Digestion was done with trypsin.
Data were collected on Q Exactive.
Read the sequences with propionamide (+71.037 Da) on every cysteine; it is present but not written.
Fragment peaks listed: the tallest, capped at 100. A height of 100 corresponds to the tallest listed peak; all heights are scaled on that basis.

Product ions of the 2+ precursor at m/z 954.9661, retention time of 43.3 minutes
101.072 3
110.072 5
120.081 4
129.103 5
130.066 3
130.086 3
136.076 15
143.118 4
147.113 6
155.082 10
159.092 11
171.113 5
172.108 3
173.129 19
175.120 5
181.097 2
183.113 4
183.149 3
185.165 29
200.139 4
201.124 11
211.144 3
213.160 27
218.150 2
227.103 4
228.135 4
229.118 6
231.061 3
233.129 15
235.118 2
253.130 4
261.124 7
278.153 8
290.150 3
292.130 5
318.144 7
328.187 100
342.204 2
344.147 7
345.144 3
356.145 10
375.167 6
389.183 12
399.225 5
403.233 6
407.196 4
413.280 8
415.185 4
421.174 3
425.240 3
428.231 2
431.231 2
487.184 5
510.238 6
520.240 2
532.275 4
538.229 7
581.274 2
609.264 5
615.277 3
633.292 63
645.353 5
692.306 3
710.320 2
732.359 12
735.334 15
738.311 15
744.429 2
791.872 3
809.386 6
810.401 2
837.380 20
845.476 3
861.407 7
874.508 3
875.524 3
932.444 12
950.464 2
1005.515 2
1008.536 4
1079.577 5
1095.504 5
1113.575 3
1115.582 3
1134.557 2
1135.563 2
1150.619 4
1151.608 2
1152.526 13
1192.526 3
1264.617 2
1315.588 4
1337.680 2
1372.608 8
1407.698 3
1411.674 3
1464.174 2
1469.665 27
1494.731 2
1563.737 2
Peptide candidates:
1. DDLASADAAAYTVIEGQAK	90%
Formula: C81H129N21O32 | Monoisotopic mass: 1907.9113 Da | Precursor mass error: +3.3 ppm | Intensity explained: 14% | Bond coverage: 15 of 18
Identified fragments: 101.072 = imm. Q; 129.103 = y1-H2O+; 130.086 = y1-NH3+; 136.076 = imm. Y; 147.113 = y1+; 200.139 = y2-H2O+; 201.124 = y2-NH3+; 218.150 = y2+; 231.061 = b2+; 344.147 = b3+; 403.233 = y4+; 415.185 = b4+; 532.275 = y5+; 645.353 = y6+; 744.429 = y7+; 845.476 = y8+; 1008.536 = y9+; 1079.577 = y10+; 1150.619 = y11+; 1407.698 = y14+; 1494.731 = y15+; 1563.737 = b16+